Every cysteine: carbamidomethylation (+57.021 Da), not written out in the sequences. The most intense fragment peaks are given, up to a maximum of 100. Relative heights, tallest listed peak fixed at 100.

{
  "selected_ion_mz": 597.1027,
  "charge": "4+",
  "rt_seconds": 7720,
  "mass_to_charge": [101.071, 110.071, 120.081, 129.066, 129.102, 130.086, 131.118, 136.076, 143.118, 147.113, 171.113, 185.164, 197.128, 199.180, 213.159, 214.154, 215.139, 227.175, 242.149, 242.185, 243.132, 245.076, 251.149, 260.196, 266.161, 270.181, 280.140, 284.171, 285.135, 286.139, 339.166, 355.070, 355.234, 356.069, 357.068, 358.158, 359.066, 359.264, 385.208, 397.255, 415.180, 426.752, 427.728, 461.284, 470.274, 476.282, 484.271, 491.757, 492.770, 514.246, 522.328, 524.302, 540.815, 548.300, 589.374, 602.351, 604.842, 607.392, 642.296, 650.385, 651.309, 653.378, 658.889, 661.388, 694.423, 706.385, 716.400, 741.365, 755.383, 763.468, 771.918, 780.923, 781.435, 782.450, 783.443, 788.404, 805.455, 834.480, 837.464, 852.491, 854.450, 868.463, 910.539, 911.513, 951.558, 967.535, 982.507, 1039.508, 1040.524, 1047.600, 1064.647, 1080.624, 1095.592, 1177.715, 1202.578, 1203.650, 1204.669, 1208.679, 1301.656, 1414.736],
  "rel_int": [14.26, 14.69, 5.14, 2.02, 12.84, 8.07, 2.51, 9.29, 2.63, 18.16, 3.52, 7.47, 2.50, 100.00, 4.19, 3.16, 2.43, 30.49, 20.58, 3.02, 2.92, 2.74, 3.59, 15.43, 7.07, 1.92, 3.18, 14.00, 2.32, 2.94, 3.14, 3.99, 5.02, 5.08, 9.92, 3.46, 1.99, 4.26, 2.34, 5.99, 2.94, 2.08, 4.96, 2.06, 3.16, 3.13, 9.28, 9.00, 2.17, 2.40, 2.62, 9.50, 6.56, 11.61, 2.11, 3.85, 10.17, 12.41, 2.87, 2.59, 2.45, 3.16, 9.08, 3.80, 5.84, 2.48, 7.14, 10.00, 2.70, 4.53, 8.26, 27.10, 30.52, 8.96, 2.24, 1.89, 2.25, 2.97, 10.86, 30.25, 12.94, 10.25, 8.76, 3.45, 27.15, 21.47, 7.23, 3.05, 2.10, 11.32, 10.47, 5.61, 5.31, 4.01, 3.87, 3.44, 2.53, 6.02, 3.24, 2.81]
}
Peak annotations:
y1 +K	147.113
y2 +H	284.171
y3 +L	397.255
y5 +PI	607.392
y6 +S	694.423
y8 +AS	852.491
y8^2+	426.752
y9 +V	951.558
y9^2+	476.282
y10 +L	1064.647
y11 +L	1177.715
y11^2+	589.374
b2 +LL	227.175
b6	653.378
b9 +SAG	868.463
b10 +V	967.535
b10^2+	484.271
b11 +L	1080.624
b11^2+	540.815
b12 +Q	1208.679
b12^2+	604.842
b13^2+ +L	661.388
y1-H2O	129.102
y1-NH3	130.086
y2-H2O	266.161
y8-H2O	834.480
a2	199.180
int(AG)	129.066
int(VA-CO)	143.118
int(VA)	171.113
int(VL-CO)	185.164
int(VL)	213.159
int(LQ-CO)	214.154
int(LQ)	242.149
int(LH)	251.149
int(GVL)	270.181
int(AAH)	280.140
int(HF)	285.135
int(LQL)	355.234
int(SSPI)	385.208
int(PILH)	461.284
imm Q	101.071
imm H	110.071
imm F	120.081
Candidate sequences: {"LLAAHFSAGVLQLLVASSPILHK": 0.99}
Calculated monoisotopic mass: 2384.3944 Da; Mass error: -5.3 ppm; Matched intensity: 59%; Taxon: Mus musculus; Order not shown by the fragments: A3-F6, S7-G9, A16-S17, P19-I20
Looks chimeric with: IIEDLGVHFLQYVLK/3 at m/z 596.34, with y2 260.196, y3 359.264, y4 522.328, y5 650.385, y6 763.468, y7 910.539, y8 1047.600

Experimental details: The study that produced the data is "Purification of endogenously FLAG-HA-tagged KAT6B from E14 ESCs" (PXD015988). Sampled organism(s): Mus musculus. Sample details: strain: E14 embryonic stem cells; material: nuclear extract; genotype: endogenous N-terminal FLAG-HA-tagged Kat6b; treatment: FLAG affinity purification, bait KAT6B; extract: anti-FLAG pull-down eluate, in-gel trypsin digest. The digestion used trypsin. Mass spectrometer Orbitrap Fusion Lumos, fragmentation HCD.